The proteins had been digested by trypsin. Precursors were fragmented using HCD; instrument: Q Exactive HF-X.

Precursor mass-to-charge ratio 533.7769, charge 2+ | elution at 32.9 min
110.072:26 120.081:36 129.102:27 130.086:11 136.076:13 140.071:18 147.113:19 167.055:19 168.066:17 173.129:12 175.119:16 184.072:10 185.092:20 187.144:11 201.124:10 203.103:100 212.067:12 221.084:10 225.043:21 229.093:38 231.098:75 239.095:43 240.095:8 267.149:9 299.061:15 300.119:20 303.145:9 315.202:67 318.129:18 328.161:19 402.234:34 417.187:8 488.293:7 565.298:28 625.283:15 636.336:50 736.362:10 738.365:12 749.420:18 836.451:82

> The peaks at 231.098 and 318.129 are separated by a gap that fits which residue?
The observed gap, 87.031, agrees with the residue mass of serine (S), 87.032.

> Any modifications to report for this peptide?
None.

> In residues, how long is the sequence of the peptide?
Length: 10 residues.

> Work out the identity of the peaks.
147.113: y1 +K, 315.202: y3 +PA, 402.234: y4 +S, 565.298: y5 +Y, 636.336: y6 +A, 749.420: y7 +L, 836.451: y8 +S, 231.098: b2 +TE, 318.129: b3 +S, 129.102: y1-H2O, 130.086: y1-NH3, 201.124: y2-NH3, 300.119: b3-H2O, 203.103: a2, 185.092: int(SP), 136.076: immonium Y

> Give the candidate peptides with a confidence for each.
TESLAYSPAK (prob. 99%)